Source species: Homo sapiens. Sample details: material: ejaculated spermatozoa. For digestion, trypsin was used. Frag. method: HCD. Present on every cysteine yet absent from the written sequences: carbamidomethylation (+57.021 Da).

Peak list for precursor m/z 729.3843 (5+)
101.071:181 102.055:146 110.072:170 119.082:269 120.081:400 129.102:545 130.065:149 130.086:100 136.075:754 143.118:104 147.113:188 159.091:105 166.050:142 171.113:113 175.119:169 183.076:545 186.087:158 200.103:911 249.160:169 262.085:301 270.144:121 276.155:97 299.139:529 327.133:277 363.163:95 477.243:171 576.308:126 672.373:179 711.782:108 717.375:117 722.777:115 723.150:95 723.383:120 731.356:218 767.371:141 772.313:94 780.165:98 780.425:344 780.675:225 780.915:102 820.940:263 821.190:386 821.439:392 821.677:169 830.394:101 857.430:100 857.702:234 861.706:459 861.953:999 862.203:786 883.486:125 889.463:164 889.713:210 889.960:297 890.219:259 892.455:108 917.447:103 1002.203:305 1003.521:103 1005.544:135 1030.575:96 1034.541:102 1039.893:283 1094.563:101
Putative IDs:
1. AQYYLDLEKQLEEQEKKKQEAYEQLLKEK | 60%
Precursor neutral mass: 3641.885 Da
What each peak is: 101.07: Q immonium, 102.06: E immonium, 129.10: y1-H2O, 130.09: y1-NH3, 136.08: Y immonium, 147.11: y1, 183.08: b2-NH3, 200.10: b2, 276.16: y2, 363.16: b3, 1002.20: y24^3+, 1039.89: y25^3+